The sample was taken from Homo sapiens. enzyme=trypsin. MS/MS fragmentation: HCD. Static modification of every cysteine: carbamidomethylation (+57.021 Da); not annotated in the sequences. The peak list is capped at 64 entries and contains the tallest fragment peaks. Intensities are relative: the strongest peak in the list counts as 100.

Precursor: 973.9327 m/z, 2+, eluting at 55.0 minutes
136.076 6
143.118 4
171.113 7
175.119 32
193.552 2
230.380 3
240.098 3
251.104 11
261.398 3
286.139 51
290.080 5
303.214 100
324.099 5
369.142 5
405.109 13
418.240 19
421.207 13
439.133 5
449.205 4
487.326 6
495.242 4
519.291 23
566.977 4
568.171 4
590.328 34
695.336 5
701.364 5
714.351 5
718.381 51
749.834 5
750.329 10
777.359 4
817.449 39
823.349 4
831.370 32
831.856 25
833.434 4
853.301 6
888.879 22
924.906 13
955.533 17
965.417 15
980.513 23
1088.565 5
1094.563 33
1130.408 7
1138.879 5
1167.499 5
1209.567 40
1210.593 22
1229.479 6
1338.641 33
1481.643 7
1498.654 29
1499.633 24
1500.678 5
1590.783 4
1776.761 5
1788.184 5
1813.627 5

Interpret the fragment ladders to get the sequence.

The precursor sits at m/z 973.9327 with charge 2+, so the neutral mass is 1945.851 Da.

Stepping through the y ions from the C-terminus, beginning from water plus a proton (19.018):
y1 175.119: +156.101 = R
y2 303.214: +128.095 = K
y3 418.240: +115.026 = D
y4 519.291: +101.051 = T
y5 590.328: +71.037 = A
y6 718.381: +128.053 = Q
y7 817.449: +99.068 = V
y8 980.513: +163.064 = Y
y9 1094.563: +114.050 = N
y11 1338.641: +244.078 = a gap that may be D + E, or M(+15.99) + P (this step gives no order)
y12 1498.654: +160.013 = C(+57.02)
y14 1776.761: +278.107 = a gap that may be D + Y, or F + M (this step gives no order)
Between the last y ion and the whole peptide (MH+): 170.10 = a gap that may be A + V, or G + L/I (this step gives no order)

b fragments, read from the N-terminus, starting with one proton (1.007):
b2 171.113: +170.106 = a gap that may be A + V, or G + L/I (this step gives no order)
b3 286.139: +115.026 = D
b4 449.205: +163.066 = Y
b ion 853.301: +404.096 = a gap, left open
b ion 1130.408: +277.107 = a gap that may be N + Y (this step gives no order)
b ion 1229.479: +99.071 = V

That gives {170.106}DYC{244.078}NYVQATDKR; these steps do not settle the rest.

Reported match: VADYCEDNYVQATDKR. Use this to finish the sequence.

170.106: VA, 170.106 by calculation
244.078: ED, 244.070 by calculation
Whole peptide: calculated 1945.848 Da, measured 1945.851.

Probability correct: 0.99
Fragment annotation:
Y immonium 136.076
a(2) 143.118
b(2) 171.113
y(1) 175.119
b(3) 286.139
int(CE) 290.080
y(2) 303.214
int(YC) 324.099
int(CED) 405.109
y(3) 418.240
a(4) 421.207
b(4) 449.205
y(4) 519.291
int(DYCE) 568.171
y(5) 590.328
y(6)-NH3 701.364
y(6) 718.381
y(12)++ 749.834
y(7) 817.449
y(13)++ 831.370
b(7) 853.301
y(14)++ 888.879
precursor-NH3++ 965.417
y(8) 980.513
y(9) 1094.563
b(9) 1130.408
y(10) 1209.567
b(10) 1229.479
y(11) 1338.641
y(12)-NH3 1481.643
y(12) 1498.654
y(14) 1776.761